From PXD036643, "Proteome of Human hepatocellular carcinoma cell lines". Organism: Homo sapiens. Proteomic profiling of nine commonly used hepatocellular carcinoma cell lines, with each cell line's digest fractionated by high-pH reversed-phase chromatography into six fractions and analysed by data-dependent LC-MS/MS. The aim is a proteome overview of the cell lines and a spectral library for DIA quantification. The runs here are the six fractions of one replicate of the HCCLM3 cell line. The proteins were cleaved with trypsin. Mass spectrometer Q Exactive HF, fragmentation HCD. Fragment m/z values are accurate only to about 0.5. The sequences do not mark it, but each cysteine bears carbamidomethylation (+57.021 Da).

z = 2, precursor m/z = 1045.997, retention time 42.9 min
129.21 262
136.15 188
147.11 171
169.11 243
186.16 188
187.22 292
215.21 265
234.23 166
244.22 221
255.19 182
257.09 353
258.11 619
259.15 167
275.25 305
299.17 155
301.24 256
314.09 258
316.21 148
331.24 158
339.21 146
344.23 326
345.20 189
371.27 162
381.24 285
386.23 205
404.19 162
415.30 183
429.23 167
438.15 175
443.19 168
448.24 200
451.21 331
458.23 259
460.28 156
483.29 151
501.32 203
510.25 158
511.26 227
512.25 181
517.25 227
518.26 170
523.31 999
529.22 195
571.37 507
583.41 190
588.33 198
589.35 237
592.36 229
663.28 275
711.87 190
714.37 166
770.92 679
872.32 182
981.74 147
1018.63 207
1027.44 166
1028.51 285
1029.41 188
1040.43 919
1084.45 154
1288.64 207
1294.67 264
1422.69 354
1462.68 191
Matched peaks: no assignments
Proposed peptide: unassigned
Observed mass: 2089.979 Da